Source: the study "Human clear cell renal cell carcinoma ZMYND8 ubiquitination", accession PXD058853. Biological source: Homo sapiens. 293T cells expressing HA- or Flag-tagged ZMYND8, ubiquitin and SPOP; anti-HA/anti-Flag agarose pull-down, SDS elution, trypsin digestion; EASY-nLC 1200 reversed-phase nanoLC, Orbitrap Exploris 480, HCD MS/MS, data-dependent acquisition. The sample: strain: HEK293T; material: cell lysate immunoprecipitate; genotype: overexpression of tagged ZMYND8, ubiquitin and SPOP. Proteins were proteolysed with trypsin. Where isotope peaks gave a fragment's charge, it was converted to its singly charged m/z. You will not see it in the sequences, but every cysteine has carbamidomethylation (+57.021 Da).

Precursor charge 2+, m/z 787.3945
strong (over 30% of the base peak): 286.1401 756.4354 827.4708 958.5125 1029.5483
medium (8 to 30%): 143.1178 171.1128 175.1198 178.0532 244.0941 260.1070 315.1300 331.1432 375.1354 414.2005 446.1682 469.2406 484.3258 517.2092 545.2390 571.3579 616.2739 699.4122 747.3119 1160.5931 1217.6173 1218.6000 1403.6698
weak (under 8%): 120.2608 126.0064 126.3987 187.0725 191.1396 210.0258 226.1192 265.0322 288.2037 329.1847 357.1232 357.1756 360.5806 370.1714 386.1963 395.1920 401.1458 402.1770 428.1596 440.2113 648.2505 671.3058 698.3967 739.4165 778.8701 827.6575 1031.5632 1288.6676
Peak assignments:
y1+ +R 175.1198
y2+ +L 288.2037
y4+ +PV 484.3258
y5+ +S 571.3579
y6+ +Q 699.4122
y7+ +G 756.4354
y8+ +A 827.4708
y9+ +M 958.5125
y10+ +A 1029.5483
y11+ +M 1160.5931
y12+ +G 1217.6173
y13+ +A 1288.6676
y14+ +D 1403.6698
b2+ +AV 171.1128
b3+ +D 286.1401
b4+ +A 357.1756
b5+ +G 414.2005
b6+ +M 545.2390
b7+ +A 616.2739
b8+ +M 747.3119
y7-NH3+ 739.4165
a2+ 143.1178
a4+ 329.1847
parent-NH3++ 778.8701
int. DA 187.0725
int. DAG 244.0941
int. AGM 260.1070
int. AGMA 331.1432
int. GQSP 370.1714
int. DAGM 375.1354
First choice: AVDAGMAMAGQSPVLR, 99%
Modifications: none
Error: -0.5 ppm
Intensity explained: 80%
Bond coverage: 13 of 15
Protein match: Polypyrimidine tract-binding protein 1 (PTBP1, P26599)
Termini: one end was not made by the enzyme
Stretches of unproven order: A1-V2, P13-V14